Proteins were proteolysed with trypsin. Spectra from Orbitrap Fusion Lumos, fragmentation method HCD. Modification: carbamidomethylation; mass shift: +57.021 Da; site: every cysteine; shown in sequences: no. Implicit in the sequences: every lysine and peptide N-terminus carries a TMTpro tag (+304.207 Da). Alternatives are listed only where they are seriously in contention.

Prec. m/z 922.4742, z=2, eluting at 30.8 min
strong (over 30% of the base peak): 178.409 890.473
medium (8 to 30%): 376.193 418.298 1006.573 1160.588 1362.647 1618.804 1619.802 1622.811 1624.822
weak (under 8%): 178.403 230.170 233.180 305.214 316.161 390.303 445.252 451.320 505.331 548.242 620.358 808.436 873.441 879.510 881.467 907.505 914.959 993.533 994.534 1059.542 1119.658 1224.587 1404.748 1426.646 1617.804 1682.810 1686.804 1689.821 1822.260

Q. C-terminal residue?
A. R, that is, arginine.

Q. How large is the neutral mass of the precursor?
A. Multiplying (m/z − 1.00728) by 2 gives a neutral mass of 1842.934 Da.

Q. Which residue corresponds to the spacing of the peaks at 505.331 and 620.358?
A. The observed gap, 115.027, agrees with the residue mass of aspartate (D), 115.027.

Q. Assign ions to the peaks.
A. 305.21: intact tag, 376.19: y3+, 390.30: a1+, 418.30: b1+, 505.33: b2+, 620.36: b3+, 808.44: b5+, 873.44: y8-CH4SO+, 879.51: a6+, 890.47: precursor-CH4SO++, 907.51: b6+, 1006.57: b7+, 1059.54: y10-CH4SO+, 1119.66: b8+, 1160.59: y11-CH4SO+, 1224.59: y11+, 1362.65: y13-CH4SO+, 1404.75: b11-CH4SO+, 1426.65: y13+

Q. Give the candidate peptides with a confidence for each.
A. ISDTSVVLSM[Oxidation]DNSR [99%]

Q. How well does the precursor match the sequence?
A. The computed m/z is 922.4732; the error is therefore +1.1 ppm.

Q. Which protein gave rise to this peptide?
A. Keratin, type II cytoskeletal 7 (KRT7, P08729), residues 240 to 253; number of other genes with the same peptide: 1.

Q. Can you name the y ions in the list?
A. y3, y11 and y13.